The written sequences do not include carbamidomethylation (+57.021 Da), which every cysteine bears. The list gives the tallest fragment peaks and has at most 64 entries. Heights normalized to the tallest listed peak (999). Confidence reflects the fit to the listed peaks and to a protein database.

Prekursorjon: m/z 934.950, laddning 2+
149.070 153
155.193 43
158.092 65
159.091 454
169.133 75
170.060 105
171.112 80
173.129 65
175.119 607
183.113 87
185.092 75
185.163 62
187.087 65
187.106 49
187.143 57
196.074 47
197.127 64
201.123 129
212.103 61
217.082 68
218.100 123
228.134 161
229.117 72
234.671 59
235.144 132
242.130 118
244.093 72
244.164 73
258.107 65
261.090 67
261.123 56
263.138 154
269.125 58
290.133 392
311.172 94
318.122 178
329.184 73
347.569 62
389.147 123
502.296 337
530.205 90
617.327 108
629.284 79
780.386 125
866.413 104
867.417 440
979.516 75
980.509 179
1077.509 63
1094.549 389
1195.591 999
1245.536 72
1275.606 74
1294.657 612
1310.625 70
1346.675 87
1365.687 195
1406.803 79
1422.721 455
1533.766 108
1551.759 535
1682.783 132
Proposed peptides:
  WMEGAVTNISYN(deam)VLDR [almost certain, 99%]
Chemical formula: C82H125N21O27S | Explained intensity: 74%
Interpreted peaks: 175.12 is y1, 502.30 is y4, 617.33 is y5, 780.39 is y6, 867.42 is y7, 980.51 is y8, 1094.55 is y9, 1195.59 is y10, 1294.66 is y11, 1365.69 is y12, 1422.72 is y13, 1551.76 is y14, 1682.78 is y15, 318.12 is b2, 158.09 is y1-NH3, 1077.51 is y9-NH3, 1533.77 is y14-H2O, 290.13 is a2, 171.11 is AV internal, 173.13 is VT-CO internal, 183.11 is VT-H2O internal, 201.12 is VT internal, 228.13 is NI internal, 229.12 is LD internal, 258.11 is EGA internal, 261.09 is ME internal, 311.17 is TNI-H2O internal, 329.18 is TNI internal, 389.15 is MEGA internal, 159.09 is imm(W)

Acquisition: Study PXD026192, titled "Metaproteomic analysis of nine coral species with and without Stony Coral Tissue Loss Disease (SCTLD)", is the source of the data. Recorded for this sample: organism: Meandrina meandrites; material: coral nubbin (tissue with skeleton). Protein digestion was performed with trypsin. Instrument: Orbitrap Fusion Lumos.